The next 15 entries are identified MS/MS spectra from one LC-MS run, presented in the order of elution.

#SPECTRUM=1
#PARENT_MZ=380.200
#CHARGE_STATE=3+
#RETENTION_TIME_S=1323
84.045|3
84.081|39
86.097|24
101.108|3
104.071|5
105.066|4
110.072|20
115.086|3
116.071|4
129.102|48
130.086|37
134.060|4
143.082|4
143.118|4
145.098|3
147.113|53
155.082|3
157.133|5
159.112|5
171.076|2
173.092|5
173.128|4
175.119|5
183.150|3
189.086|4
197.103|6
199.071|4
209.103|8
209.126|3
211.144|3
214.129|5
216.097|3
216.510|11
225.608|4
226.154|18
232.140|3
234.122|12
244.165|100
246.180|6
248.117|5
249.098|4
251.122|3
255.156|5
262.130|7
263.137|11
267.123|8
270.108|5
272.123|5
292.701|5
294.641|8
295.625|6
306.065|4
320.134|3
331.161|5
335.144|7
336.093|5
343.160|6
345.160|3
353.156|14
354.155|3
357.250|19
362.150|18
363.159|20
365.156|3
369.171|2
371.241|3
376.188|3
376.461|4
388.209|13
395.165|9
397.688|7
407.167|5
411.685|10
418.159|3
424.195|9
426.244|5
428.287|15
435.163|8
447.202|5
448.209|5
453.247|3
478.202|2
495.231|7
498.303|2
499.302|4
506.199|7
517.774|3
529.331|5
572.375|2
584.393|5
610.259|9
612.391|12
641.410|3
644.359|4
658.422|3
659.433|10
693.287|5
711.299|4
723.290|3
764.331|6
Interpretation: SQHAADTALPK
Probability correct: 0.99
Monoisotopic mass: 1137.5778 Da
Explained intensity: 59%
Ions assigned:
84.05: imm. Q-NH3
84.08: imm. K-NH3
86.10: imm. L/I
101.11: imm. K
110.07: imm. H
115.09: int. AA-CO
129.10: y1-H2O
130.09: y1-NH3
143.08: int. AA
145.10: int. TA-CO
147.11: y1
155.08: int. TA-H2O
173.09: int. TA
183.15: int. LP-CO
199.07: b2-NH3
209.10: int. HA
211.14: int. LP
216.10: b2
226.15: y2-H2O
244.17: y2
248.12: b5++
335.14: b3-H2O
353.16: b3
357.25: y3
395.17: int. HAAD
407.17: b4-NH3
424.20: b4
428.29: y4
453.25: y9-H2O++
478.20: b5-NH3
495.23: b5
529.33: y5
610.26: b6
644.36: y6
693.29: b7-H2O
711.30: b7
764.33: b8-H2O

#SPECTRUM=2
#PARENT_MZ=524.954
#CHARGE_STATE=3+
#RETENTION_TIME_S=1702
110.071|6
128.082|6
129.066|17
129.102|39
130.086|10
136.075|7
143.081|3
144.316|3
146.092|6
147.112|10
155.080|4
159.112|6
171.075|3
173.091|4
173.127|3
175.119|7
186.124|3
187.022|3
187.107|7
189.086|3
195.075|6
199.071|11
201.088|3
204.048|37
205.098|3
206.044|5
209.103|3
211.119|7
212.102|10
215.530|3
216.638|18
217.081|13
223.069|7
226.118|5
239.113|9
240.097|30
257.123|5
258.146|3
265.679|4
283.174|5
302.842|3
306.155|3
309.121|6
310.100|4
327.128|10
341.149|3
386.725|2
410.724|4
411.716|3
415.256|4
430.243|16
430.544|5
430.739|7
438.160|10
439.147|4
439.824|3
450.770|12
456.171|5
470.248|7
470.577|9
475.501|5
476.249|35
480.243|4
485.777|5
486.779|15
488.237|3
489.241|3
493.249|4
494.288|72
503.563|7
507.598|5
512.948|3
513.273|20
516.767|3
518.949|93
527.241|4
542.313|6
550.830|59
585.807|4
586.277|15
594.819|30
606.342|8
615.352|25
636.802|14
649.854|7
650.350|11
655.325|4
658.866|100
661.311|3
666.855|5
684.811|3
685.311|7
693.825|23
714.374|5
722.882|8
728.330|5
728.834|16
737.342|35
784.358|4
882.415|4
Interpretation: QQSEISAAVERARK
Probability correct: 0.99
Monoisotopic mass: 1571.8380 Da
Explained intensity: 50%
Ions assigned:
129.10: y1-H2O
130.09: y1-NH3
143.08: int. AA
147.11: y1
189.09: int. SE-CO
199.07: int. SE-H2O
217.08: int. SE
239.11: b2-H2O
240.10: b2-NH3
257.12: b2
265.68: y4++
327.13: b3-NH3
415.26: y7++
450.77: y8++
456.17: b4-NH3
485.78: y9-NH3++
494.29: y9++
518.95: prec-H2O+++
542.31: y10-NH3++
550.83: y10++
586.28: b5
606.34: y11-H2O++
615.35: y11++
649.85: y12-H2O++
650.35: y12-NH3++
658.87: y12++
714.37: y13-NH3++

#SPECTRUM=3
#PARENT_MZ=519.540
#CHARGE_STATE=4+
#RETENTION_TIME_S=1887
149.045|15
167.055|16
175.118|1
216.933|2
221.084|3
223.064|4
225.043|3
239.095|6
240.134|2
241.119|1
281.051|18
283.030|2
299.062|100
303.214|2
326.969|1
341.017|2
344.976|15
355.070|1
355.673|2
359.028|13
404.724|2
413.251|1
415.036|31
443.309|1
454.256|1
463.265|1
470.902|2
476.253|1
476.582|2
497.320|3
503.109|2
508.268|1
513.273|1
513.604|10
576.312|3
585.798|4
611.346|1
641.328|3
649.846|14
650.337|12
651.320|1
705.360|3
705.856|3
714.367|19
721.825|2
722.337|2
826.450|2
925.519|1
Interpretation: KGNLPTPGSQAVVGGSQPPRK
Probability correct: 0.90
Monoisotopic mass: 2074.1283 Da
Explained intensity: 4%
Ions assigned:
303.21: y2
404.72: y8-H2O++
413.25: b4
454.26: y9-H2O++
463.27: y9++
497.32: y4
611.35: b6
826.45: y8
925.52: y9

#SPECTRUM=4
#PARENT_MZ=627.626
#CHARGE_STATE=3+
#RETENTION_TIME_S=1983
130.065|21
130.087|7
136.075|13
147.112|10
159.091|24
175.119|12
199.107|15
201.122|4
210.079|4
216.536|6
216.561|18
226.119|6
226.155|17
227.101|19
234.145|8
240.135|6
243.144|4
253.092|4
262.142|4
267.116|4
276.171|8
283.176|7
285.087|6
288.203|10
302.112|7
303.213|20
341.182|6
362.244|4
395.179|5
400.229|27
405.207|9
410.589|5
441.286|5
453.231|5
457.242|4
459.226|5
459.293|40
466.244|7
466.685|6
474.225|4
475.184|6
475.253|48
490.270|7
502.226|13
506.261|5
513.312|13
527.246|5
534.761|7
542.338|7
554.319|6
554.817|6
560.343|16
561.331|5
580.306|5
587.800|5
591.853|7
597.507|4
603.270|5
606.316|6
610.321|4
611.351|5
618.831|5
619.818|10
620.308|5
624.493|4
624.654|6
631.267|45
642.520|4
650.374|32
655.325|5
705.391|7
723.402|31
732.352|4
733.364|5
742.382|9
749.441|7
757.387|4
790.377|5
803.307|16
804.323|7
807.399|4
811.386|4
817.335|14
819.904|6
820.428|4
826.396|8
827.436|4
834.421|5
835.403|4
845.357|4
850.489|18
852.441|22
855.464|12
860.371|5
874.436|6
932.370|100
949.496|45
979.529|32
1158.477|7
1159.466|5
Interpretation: SREEEWDPEYTPKSK
Probability correct: 0.99
Monoisotopic mass: 1879.8588 Da
Explained intensity: 50%
Ions assigned:
130.09: y1-NH3
136.08: imm. Y
147.11: y1
159.09: imm. W
199.11: int. TP
226.16: int. PK
227.10: int. PE
234.15: y2
302.11: int. WD
362.24: y3
441.29: y4-H2O
459.29: y4
466.24: y8-H2O++
466.69: b7++
475.25: y8++
502.23: b4
542.34: y5-H2O
560.34: y5
603.27: a5
631.27: b5
705.39: y6-H2O
723.40: y6
817.34: b6
834.42: y7-H2O
852.44: y7
932.37: b7
949.50: y8
1158.48: b9

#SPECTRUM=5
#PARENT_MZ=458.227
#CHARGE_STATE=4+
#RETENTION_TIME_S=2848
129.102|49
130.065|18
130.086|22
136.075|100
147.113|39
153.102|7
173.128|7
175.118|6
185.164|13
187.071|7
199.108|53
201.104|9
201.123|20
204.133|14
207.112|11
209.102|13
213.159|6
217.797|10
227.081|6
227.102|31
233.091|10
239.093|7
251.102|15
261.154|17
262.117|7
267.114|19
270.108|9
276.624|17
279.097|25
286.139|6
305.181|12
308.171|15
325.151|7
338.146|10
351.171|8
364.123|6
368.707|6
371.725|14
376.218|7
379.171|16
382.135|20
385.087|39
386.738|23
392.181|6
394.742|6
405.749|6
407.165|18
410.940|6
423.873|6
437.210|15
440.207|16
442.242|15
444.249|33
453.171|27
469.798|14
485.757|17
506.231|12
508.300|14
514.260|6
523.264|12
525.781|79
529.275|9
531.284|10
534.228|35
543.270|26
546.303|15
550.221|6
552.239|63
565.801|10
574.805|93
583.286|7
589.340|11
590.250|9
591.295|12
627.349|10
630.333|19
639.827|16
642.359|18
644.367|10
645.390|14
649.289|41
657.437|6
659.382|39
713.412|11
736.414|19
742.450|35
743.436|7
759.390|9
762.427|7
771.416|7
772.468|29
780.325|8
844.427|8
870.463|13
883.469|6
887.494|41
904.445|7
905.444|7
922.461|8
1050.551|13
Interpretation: VAHEDPMYDIIRENK
Probability correct: 0.99
Monoisotopic mass: 1828.8778 Da
Explained intensity: 50%
Ions assigned:
129.10: y1-H2O
130.09: y1-NH3
136.08: imm. Y
147.11: y1
153.10: b2-H2O
209.10: int. AH
251.10: int. YD-CO
261.15: y2
276.62: b5++
279.10: int. YD
308.17: b3
325.15: b6++
338.15: int. AHE
364.12: int. HED-H2O
382.14: int. HED
386.74: y6++
392.18: int. YDI
437.21: b4
444.25: y7++
453.17: int. AHED
525.78: y8++
529.28: y4-NH3
534.23: b5-H2O
546.30: y4
552.24: b5
591.30: y9++
639.83: y10++
642.36: y5-NH3
649.29: b6
659.38: y5
772.47: y6
780.33: b7
870.46: y7-NH3
887.49: y7
1050.55: y8

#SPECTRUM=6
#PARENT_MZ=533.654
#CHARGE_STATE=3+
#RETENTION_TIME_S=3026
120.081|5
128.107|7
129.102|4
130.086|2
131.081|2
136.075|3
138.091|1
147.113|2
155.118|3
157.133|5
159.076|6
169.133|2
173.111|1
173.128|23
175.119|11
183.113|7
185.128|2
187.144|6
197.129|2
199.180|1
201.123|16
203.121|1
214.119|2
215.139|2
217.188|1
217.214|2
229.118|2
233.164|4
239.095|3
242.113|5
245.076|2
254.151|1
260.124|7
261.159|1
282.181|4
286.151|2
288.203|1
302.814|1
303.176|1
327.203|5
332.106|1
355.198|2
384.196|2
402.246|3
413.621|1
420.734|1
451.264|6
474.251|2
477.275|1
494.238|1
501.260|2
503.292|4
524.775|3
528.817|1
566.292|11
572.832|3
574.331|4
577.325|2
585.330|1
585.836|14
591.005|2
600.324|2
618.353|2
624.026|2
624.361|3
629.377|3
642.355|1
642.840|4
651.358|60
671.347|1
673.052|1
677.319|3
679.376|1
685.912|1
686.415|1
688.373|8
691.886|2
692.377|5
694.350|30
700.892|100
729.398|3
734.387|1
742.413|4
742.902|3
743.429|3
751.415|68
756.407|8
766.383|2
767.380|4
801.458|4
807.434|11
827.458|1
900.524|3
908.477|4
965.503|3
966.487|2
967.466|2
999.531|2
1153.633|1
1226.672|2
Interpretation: LDLLLEKTRELQK
Probability correct: 0.90
Monoisotopic mass: 1597.9403 Da
Explained intensity: 7%
Ions assigned:
129.10: y1-H2O
130.09: y1-NH3
138.09: y2++
147.11: y1
201.12: a2
229.12: b2
572.83: y9++
629.38: y10++
685.91: y11++
686.42: y11++ isotope
743.43: y12++
Likely also present: TGTIQDYIR/2 at m/z 533.78, with b2 159.08, y1 175.12, b3 260.12, y2 288.20, y3 451.26, y4 566.29, y5 694.35, y6 807.43, y7 908.48, y8 965.50

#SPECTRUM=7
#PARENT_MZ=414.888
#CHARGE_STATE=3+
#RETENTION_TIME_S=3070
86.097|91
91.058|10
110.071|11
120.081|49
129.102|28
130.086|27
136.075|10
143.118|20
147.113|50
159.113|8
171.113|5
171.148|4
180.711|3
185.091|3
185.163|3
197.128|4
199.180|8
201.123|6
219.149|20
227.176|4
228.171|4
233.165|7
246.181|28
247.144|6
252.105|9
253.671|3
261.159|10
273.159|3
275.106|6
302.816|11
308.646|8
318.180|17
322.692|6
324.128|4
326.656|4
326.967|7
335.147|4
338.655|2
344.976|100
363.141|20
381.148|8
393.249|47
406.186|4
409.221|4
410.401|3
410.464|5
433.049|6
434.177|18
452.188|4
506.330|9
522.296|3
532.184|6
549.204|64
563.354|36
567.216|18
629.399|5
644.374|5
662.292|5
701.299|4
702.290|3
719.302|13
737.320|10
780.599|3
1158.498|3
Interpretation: ENHADLGIFVK
Probability correct: 0.99
Monoisotopic mass: 1241.6404 Da
Explained intensity: 71%
Ions assigned:
86.10: imm. L/I
110.07: imm. H
120.08: imm. F
129.10: y1-H2O
130.09: y1-NH3
143.12: int. LG-CO
147.11: y1
171.11: int. LG
197.13: y3++
219.15: int. FV-CO
228.17: y2-H2O
233.17: int. IF-CO
246.18: y2
247.14: int. FV
253.67: y4++
261.16: int. IF
275.11: b5-H2O++
318.18: int. GIF
324.13: int. HAD
363.14: b3-H2O
381.15: b3
393.25: y3
434.18: b4-H2O
452.19: b4
506.33: y4
549.20: b5-H2O
563.35: y5
567.22: b5
662.29: b6-H2O
719.30: b7-H2O
737.32: b7

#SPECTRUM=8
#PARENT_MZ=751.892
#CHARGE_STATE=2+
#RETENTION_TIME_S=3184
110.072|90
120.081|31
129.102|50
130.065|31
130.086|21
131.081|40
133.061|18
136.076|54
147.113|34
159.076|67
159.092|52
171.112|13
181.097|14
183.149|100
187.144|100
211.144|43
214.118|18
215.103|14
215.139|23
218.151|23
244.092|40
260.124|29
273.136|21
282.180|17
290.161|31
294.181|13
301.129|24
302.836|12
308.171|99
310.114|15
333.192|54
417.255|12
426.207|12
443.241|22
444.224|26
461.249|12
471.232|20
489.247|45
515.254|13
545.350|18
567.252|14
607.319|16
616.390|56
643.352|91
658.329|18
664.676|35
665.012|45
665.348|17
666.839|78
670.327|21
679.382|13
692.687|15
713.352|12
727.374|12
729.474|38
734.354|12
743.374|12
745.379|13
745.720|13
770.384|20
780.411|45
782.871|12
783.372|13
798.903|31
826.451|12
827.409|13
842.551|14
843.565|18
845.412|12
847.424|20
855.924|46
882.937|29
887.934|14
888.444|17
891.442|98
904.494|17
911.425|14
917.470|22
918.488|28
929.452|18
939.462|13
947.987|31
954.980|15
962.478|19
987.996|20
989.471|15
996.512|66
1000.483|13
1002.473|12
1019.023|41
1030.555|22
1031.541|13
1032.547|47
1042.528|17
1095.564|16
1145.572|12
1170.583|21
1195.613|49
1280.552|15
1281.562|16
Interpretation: AVHYNGSSLLQWK
Probability correct: 0.99
Monoisotopic mass: 1501.7678 Da
Explained intensity: 30%
Ions assigned:
110.07: imm. H
129.10: y1-H2O
130.09: y1-NH3
136.08: imm. Y
147.11: y1
159.09: imm. W
171.11: b2
290.16: b3-H2O
308.17: b3
333.19: y2
443.24: y3-H2O
444.22: y3-NH3
461.25: y3
471.23: b4
658.33: y11-NH3++
666.84: y11++
670.33: b12-NH3++
743.37: prec-NH3++
911.43: b9-H2O
929.45: b9
1032.55: y9
1042.53: b10
1170.58: b11
1195.61: y10

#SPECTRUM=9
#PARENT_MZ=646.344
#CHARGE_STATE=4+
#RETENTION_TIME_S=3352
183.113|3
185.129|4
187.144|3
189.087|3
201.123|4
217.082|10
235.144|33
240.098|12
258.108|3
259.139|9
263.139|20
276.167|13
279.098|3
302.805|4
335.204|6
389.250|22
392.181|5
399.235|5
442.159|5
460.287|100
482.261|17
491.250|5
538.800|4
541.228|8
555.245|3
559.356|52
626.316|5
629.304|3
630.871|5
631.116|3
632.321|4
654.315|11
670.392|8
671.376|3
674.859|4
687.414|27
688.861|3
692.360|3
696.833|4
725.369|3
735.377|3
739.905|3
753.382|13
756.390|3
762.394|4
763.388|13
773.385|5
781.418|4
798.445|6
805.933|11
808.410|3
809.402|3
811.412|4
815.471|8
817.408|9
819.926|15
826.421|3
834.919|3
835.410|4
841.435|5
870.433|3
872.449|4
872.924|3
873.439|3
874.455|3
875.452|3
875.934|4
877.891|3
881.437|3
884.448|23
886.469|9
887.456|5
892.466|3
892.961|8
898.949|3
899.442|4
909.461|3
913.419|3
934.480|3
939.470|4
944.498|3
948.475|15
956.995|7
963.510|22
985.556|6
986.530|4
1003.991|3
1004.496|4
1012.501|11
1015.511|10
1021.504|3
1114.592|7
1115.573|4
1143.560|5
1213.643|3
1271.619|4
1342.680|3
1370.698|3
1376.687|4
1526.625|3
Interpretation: VYYDLVKERSSQGLEQQVAITR
Probability correct: 0.99
Monoisotopic mass: 2581.3500 Da
Explained intensity: 62%
Ions assigned:
185.13: int. AI
235.14: a2
240.10: int. EQ-H2O
258.11: int. EQ
259.14: y2-NH3
263.14: b2
276.17: y2
279.10: int. YD
335.20: y6-H2O++
389.25: y3
392.18: int. YDL
399.24: y7-H2O++
442.16: int. YYD
460.29: y4
491.25: int. YDLV
541.23: b4
555.25: int. YYDL
559.36: y5
626.32: a5
654.32: b5
670.39: y6-NH3
687.41: y6
735.38: b6-H2O
753.38: b6
763.39: b13++
798.45: y7-NH3
811.41: b14-NH3++
815.47: y7
819.93: b14++
875.93: b15-NH3++
884.45: b15++
939.47: b16-H2O++
948.48: b16++
1003.99: b17-NH3++
1004.50: b17-NH3++ isotope
1012.50: b17++

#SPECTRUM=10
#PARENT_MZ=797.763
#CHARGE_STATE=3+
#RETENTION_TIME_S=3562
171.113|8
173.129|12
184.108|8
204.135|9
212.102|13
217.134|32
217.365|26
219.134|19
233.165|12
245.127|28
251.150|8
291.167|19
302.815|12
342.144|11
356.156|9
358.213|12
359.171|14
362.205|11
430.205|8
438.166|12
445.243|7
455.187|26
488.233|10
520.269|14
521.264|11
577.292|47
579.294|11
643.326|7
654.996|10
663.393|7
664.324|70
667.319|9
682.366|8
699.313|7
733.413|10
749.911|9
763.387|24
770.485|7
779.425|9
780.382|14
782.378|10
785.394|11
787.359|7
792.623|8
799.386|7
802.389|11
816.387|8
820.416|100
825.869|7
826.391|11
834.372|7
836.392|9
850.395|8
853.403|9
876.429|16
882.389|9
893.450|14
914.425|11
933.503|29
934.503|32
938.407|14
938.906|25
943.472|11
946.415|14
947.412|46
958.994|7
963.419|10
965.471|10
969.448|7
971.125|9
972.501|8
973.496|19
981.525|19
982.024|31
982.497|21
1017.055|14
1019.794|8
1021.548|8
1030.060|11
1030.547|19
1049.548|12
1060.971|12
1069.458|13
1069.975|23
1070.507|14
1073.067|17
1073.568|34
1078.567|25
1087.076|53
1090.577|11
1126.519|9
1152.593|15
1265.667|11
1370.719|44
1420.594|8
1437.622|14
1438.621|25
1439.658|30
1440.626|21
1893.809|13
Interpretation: NPFANVHLKPTVTNDRSAPLLS
Probability correct: 0.99
Monoisotopic mass: 2390.2706 Da
Explained intensity: 25%
Ions assigned:
184.11: a2
212.10: b2
219.13: y2
342.14: b3-NH3
359.17: b3
430.21: b4
643.33: b6
749.91: y14++
780.38: b7
876.43: b8-NH3
893.45: b8
972.50: y9
973.50: b18-NH3++
981.53: y18++
982.02: b18++
1017.06: y19++
1021.55: b9
1030.55: b19++
1073.57: y10
1078.57: b20-NH3++
1087.08: b20++
1090.58: y20++
1370.72: y13

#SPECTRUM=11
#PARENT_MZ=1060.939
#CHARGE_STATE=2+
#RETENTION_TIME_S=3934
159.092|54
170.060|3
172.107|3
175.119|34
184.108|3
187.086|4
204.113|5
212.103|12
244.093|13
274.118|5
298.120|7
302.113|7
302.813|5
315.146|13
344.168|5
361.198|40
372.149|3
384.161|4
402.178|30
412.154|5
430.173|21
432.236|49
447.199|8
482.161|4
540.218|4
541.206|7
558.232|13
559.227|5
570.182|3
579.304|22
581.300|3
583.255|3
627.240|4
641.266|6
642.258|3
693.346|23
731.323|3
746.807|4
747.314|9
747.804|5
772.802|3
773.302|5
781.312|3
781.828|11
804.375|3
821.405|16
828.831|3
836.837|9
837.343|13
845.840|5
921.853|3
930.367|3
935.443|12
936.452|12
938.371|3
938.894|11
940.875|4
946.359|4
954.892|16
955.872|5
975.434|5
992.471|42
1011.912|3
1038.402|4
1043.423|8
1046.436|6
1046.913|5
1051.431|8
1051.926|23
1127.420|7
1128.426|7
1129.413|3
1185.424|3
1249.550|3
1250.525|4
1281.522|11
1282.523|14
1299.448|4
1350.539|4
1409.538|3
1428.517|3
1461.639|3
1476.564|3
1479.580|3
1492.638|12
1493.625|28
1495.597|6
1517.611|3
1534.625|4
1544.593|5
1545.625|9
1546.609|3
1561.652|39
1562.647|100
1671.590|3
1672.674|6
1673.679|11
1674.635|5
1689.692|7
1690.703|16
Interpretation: AGDWQCPNPGCGNQNFAWR
Probability correct: 0.99
Monoisotopic mass: 2119.8741 Da
Explained intensity: 39%
Ions assigned:
159.09: imm. W
175.12: y1
244.09: b3
344.17: y2-NH3
361.20: y2
402.18: a4
430.17: b4
432.24: y3
540.22: b5-H2O
541.21: b5-NH3
558.23: b5
579.30: y4
693.35: y5
804.38: y6-NH3
821.41: y6
935.44: y7
936.45: y7 isotope
992.47: y8
1129.41: b11
1249.55: y11

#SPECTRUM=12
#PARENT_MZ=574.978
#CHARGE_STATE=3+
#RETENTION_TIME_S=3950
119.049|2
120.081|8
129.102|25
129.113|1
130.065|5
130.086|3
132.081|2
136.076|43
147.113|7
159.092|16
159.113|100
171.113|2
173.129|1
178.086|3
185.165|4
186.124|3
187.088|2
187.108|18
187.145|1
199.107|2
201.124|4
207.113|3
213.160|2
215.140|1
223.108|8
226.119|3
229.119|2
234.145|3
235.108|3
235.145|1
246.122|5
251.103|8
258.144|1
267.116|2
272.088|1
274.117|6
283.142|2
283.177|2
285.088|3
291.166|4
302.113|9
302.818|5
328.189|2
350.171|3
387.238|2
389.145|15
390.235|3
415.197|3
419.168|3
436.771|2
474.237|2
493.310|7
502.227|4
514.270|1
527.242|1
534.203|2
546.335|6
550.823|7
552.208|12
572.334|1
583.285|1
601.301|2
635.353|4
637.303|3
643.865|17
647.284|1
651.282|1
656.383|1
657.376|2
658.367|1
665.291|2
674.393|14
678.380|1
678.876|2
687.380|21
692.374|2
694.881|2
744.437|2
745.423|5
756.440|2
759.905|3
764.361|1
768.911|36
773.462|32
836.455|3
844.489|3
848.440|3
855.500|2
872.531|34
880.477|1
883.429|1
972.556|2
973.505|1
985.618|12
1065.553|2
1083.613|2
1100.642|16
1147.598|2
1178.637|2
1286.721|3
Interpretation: SVYSWDIVVQRVGSK
Probability correct: 0.99
Monoisotopic mass: 1721.9101 Da
Explained intensity: 82%
Ions assigned:
129.10: y1-H2O
129.11: imm. R
130.09: y1-NH3
136.08: imm. Y
147.11: y1
159.09: imm. W
159.11: a2
185.17: int. IV-CO
187.11: b2
201.12: int. DI-CO
213.16: int. IV
223.11: int. YS-CO
229.12: int. DI
234.15: y2
246.12: int. SW-CO
251.10: int. YS
274.12: int. SW
291.17: y3
302.11: int. WD
328.19: int. DIV
350.17: b3
387.24: y7++
389.15: int. SWD
390.24: y4
415.20: int. WDI
436.77: y8++
493.31: y9++
502.23: int. SWDI
546.34: y5
550.82: y10++
552.21: int. YSWD
635.35: y11-NH3++
643.87: y11++
656.38: y6-H2O
674.39: y6
678.38: y12-H2O++
678.88: y12-H2O++ isotope
687.38: y12++
756.44: y7-NH3
759.91: y13-H2O++
768.91: y13++
773.46: y7
855.50: y8-NH3
872.53: y8
985.62: y9
1083.61: y10-NH3
1100.64: y10
1286.72: y11

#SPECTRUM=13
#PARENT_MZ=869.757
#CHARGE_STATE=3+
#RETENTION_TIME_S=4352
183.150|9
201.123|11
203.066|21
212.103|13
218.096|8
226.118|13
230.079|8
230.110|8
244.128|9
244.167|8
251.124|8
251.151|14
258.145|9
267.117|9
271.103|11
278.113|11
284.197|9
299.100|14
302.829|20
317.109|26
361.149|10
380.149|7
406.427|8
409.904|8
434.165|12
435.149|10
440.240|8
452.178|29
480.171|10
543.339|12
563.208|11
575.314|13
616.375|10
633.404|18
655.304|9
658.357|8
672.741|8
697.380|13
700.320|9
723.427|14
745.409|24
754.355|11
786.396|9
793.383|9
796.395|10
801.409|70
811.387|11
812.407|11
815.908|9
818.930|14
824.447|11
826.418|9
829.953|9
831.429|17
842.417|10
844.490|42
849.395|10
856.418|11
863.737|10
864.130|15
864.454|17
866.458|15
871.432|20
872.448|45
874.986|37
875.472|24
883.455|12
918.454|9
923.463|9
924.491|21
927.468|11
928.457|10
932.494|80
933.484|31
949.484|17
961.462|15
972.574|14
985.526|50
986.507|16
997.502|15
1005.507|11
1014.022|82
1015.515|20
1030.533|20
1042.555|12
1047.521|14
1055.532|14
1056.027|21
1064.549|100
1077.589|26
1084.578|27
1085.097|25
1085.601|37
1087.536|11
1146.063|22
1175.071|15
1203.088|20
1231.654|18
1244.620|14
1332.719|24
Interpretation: SDGGYTYDTSDLAAIKQRLFEEK
Probability correct: 0.90
Monoisotopic mass: 2606.2500 Da
Explained intensity: 33%
Ions assigned:
203.07: b2
230.08: int. DGG
258.15: y2-H2O
278.11: int. GGY
299.10: b4-H2O
317.11: b4
452.18: a5
480.17: b5
563.21: b6-H2O
723.43: y12++
824.45: y14++
866.46: y15-NH3++
874.99: y15++
932.49: y16++
1005.51: y17-NH3++
1014.02: y17++
1055.53: y18-H2O++
1056.03: y18-NH3++
1064.55: y18++
1077.59: y8
1146.06: y19++
1203.09: y21++
Likely also present: FMQTFVLAPEGSVANK/2 at m/z 869.95, with y6 575.31, b6 754.36, y8 801.41, y9 872.45, y10 985.53, y13 1332.72

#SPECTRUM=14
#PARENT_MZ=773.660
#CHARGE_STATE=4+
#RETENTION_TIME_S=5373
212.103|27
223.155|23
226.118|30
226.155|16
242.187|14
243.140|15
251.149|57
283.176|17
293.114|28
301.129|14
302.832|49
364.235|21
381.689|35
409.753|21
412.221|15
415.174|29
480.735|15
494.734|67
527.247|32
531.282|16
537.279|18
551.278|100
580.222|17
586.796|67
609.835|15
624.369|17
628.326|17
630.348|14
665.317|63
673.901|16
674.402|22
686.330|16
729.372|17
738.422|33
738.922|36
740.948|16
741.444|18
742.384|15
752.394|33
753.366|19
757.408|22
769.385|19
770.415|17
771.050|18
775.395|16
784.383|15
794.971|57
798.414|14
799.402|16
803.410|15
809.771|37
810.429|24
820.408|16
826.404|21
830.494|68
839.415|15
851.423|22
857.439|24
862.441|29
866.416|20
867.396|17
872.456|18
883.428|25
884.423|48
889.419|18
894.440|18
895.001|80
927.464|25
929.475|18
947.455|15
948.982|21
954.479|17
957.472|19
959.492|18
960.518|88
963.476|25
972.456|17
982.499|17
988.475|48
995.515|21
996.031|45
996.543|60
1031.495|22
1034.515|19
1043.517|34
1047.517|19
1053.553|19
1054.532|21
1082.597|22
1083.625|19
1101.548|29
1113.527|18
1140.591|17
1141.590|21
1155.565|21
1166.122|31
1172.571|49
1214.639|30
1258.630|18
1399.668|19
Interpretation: IHYHNPPELAMEALEVYFRLHASILK
Probability correct: 0.99
Monoisotopic mass: 3090.6113 Da
Explained intensity: 42%
Ions assigned:
223.16: a2
242.19: y2-H2O
251.15: b2
381.69: b6++
415.17: int. YHN
494.73: b8++
551.28: b4
586.80: b10++
624.37: y10++
665.32: b5
673.90: y11++
674.40: y11++ isotope
738.42: y12++
738.92: y12++ isotope
771.05: b19+++
794.97: y13++
809.77: y21+++
830.49: y14++
895.00: y15++
960.52: y16++
982.50: b25+++
988.48: b8
996.03: y17++
1101.55: b9
1155.57: b10-NH3
1172.57: b10

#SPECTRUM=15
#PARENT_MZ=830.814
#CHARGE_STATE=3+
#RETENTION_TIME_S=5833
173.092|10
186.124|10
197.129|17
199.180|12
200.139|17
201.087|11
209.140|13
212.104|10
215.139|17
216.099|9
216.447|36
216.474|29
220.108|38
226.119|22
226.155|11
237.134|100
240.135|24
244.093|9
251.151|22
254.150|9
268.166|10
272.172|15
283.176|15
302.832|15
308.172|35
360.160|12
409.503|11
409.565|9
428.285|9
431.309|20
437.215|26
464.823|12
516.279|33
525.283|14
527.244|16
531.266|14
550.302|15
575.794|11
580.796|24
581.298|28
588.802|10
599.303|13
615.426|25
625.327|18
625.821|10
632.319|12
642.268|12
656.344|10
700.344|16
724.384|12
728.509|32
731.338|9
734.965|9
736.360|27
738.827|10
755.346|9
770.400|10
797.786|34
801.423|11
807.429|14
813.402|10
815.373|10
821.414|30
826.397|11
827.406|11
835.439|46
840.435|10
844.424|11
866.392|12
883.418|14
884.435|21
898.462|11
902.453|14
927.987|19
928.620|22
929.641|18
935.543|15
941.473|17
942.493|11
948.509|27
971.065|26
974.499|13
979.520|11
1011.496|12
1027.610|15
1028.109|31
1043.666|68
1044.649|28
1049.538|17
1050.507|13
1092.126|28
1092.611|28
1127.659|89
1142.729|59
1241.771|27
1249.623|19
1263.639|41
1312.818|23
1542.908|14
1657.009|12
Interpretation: VHAELADVLTEAVVDSILAIRKK
Probability correct: 0.99
Monoisotopic mass: 2489.4217 Da
Explained intensity: 53%
Ions assigned:
173.09: int. AE-CO
197.13: int. LT-H2O
201.09: int. AE
209.14: a2
215.14: int. LT
237.13: b2
308.17: b3
431.31: y3
437.22: b4
464.82: y8++
516.28: b10-H2O++
525.28: b10++
550.30: b5
580.80: b11-H2O++
581.30: b11-H2O++ isotope
615.43: y5
625.33: b12++
724.38: b14++
728.51: y6
736.36: b7
797.79: y22+++
807.43: a8
835.44: b8
928.62: y8
935.54: y17++
948.51: b9
971.07: y18++
1027.61: y19++
1028.11: y19++ isotope
1043.67: y9
1092.13: y20++
1127.66: y21++
1142.73: y10
1241.77: y11
1249.62: b12
1312.82: y12
1542.91: y14

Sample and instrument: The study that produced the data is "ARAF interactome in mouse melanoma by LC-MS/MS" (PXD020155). Species: Mus musculus. The study asks which proteins bind ARAF in NRAS-mutated mouse melanoma cells. Endogenous ARAF was immunoprecipitated from ARAF-only cells (BRAF and CRAF double knockout, 5 replicates) and from control cells with shRNA knockdown of ARAF (4 replicates). The immune complexes were compared by label-free quantitative LC-MS/MS. Recorded for this sample: strain: NRAS-mutated mouse melanoma cells; material: cultured melanoma cells; medium: HAM F-12 with 10% fetal bovine serum; extract: anti-ARAF immunoprecipitation, on-bead tryptic digest. The digest was prepared with trypsin. Instrument: Q Exactive HF-X; fragmentation: HCD.